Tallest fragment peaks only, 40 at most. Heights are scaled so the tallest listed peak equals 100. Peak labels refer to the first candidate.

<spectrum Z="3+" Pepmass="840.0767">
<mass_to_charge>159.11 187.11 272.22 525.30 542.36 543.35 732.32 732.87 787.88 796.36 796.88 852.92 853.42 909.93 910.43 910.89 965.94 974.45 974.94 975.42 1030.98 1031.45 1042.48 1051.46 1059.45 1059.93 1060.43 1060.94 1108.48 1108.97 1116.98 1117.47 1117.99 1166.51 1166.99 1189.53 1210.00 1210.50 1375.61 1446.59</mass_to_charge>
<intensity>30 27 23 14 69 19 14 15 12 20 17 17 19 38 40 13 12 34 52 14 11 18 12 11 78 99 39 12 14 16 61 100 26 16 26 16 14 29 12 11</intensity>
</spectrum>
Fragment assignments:
1117.47	y18++
1059.93	y17++
542.36	y4
974.94	y15++
910.43	y14++
159.11	W immonium
1210.50	y20++
187.11	b2
1166.99	y19++
272.22	y2
796.36	y12++ or b8-H2O
1031.45	y16++
852.92	y13++
1189.53	y9-NH3
525.30	y4-NH3
732.32	y11++
965.94	y15-NH3++ or y15-H2O++
1042.48	y8-NH3
1375.61	y10-NH3
Candidate sequences:
1) VSVDGLENLQAWFEC[Carbamidomethyl]IDNRPR (99%)
Modified residues: carbamidomethylation on C15
Molecular formula: C109H168N32O35S
Calculated monoisotopic mass: 2517.2071 Da
Intensity explained: 56%
Cleavages seen: 11 of 20
Source protein: Glutathione S-transferase-like (Tery_2440, Q112B9)
Position in protein: 182-202
Species: Trichodesmium erythraeum
Measured neutral mass: 2517.208 Da
Residues whose order the peaks leave open: L9-Q10, A11-D17, N18-R19, P20-R21

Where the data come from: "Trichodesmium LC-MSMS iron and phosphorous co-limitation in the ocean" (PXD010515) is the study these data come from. Organism(s): Trichodesmium erythraeum IMS101. Recorded for this sample: strain: IMS101. Protease for the digest: trypsin. The measurements were made on Orbitrap Fusion. Low-resolution MS/MS; allow 0.5 m/z on fragment masses.